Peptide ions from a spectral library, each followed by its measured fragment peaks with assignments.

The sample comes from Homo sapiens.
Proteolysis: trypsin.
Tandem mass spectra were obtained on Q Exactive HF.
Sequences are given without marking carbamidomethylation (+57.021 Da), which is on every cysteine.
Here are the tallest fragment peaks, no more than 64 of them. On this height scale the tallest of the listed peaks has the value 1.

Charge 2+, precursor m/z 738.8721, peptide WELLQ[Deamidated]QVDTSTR
[316.128, 1.00] [b2], [935.441, 0.96] [y8], [1048.526, 0.67] [y9], [1161.612, 0.66] [y10], [429.213, 0.54] [b3], [120.081, 0.52], [806.399, 0.51] [y7], [159.091, 0.51] [imm(W)], [879.439, 0.40], [464.246, 0.38] [y4]
[878.437, 0.35], [678.340, 0.34] [y6], [216.101, 0.33], [579.272, 0.32] [y5], [129.102, 0.29], [288.134, 0.25] [a2], [147.112, 0.23], [170.060, 0.21], [403.227, 0.20], [299.102, 0.20]
[175.119, 0.19] [y1], [779.365, 0.19], [130.065, 0.19], [136.076, 0.18], [663.384, 0.16], [917.433, 0.16] [y8-H2O], [1290.651, 0.16] [y11], [199.181, 0.15] [internal-LL-CO], [516.313, 0.14], [110.072, 0.14]
[178.053, 0.14], [246.127, 0.14], [363.197, 0.13] [y3], [384.192, 0.13], [664.367, 0.13], [133.043, 0.12], [227.175, 0.12] [internal-LL], [934.455, 0.12], [412.187, 0.12], [102.056, 0.11] [imm(E)]
[225.102, 0.10], [991.521, 0.10], [217.082, 0.10] [internal-DT], [166.086, 0.10], [201.124, 0.10], [1047.544, 0.10], [218.150, 0.09], [1160.621, 0.09], [1092.563, 0.09], [189.087, 0.09] [internal-TS]
[918.423, 0.09] [y8-NH3], [766.361, 0.09], [271.108, 0.08], [992.510, 0.06], [132.081, 0.06], [214.743, 0.06], [765.351, 0.05], [215.139, 0.05], [253.097, 0.05], [1091.535, 0.05]
[941.540, 0.05], [851.449, 0.05], [210.025, 0.05], [130.086, 0.05]
Estimated confidence: 0.98